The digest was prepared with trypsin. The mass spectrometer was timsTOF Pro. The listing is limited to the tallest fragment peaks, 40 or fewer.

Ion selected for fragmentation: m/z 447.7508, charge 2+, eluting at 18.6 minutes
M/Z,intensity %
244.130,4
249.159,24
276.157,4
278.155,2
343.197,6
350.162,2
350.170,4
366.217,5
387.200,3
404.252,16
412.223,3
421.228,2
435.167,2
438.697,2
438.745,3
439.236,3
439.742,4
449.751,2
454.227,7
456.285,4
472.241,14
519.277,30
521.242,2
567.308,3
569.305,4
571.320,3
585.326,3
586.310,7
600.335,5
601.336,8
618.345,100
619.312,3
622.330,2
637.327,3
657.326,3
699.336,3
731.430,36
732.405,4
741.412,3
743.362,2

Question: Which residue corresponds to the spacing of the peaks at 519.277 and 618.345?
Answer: The gap is 99.068, which matches valine (V), residue mass 99.068.

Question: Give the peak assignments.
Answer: 276.157 is y2 +EK | 404.252 is y3 +K | 519.277 is y4 +D | 618.345 is y5 +V | 731.430 is y6 +I | 366.217 is y6(2+) | 600.335 is y5-H2O | 601.336 is b5-H2O | 249.159 is a2 | 438.745 is prec-H2O(2+) | 439.236 is prec-NH3(2+) | 244.130 is int DK | 343.197 is int VDK | 456.285 is int IVDK | 472.241 is int VDKE

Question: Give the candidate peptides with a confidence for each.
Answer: YIVDKEK [firm]